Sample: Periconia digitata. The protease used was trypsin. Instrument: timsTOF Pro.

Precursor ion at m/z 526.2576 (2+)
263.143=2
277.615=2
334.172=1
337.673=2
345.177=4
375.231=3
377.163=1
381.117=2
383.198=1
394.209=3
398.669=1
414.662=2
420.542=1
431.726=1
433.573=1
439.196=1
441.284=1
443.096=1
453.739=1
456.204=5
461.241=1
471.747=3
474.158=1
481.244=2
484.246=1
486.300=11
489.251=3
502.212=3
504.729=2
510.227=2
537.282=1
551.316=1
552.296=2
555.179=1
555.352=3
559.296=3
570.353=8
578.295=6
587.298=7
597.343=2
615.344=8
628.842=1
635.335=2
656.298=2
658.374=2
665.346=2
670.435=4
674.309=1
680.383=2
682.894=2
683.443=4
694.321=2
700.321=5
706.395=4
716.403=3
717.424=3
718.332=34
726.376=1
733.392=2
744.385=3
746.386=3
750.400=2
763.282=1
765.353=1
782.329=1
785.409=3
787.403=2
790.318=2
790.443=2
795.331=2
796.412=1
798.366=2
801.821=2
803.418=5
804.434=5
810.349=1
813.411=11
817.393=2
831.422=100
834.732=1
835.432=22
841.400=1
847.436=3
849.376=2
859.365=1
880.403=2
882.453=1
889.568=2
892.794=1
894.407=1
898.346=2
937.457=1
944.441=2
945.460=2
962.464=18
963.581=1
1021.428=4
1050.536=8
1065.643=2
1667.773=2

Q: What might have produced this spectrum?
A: DTEKPFLMA 0.99

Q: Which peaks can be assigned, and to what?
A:
b7	831.422
b6	718.332
y7	835.432
b8	962.464
internal KPFL	486.300
b7-H2O	813.411
y5	578.295
b6-H2O	700.321
b4-H2O	456.204
a7	803.418
y6	706.395
internal PFLM	489.251
y4	481.244
b8-H2O	944.441
y3	334.172

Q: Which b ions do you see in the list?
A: b6, b7 and b8.

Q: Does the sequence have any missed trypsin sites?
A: There are none.